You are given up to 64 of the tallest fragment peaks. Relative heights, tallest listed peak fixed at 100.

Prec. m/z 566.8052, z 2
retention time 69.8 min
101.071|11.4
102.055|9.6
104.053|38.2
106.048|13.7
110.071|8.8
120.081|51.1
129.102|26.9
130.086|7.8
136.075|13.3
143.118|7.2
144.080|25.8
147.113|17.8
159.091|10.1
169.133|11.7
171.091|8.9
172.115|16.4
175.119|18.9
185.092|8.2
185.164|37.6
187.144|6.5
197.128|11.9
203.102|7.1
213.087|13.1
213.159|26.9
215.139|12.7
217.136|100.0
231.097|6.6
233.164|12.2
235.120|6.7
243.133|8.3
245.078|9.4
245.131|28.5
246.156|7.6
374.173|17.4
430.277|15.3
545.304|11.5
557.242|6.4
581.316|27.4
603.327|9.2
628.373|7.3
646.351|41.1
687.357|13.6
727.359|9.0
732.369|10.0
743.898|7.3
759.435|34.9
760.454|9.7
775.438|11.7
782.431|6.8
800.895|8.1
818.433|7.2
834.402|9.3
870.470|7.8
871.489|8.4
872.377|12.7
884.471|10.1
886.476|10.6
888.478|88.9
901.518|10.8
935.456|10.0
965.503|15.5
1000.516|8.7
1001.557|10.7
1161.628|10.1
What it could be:
1) MIEITDAALR (99%)
Modifications: none | Precursor mass error: +0.0 ppm | Order not shown by the fragments: A7-L9
Marked peaks: imm E 102.055 | imm M 104.053 | y(1) 175.119 | a(2) 217.136 | b(2) 245.131 | b(3) 374.173 | y(4) 430.277 | y(5) 545.304 | y(6) 646.351 | y(7) 759.435 | y(8)-H2O 870.470 | y(8) 888.478 | y(9) 1001.557

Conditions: Protein cleavage by trypsin. Data were collected with HCD fragmentation on Orbitrap Exploris 480.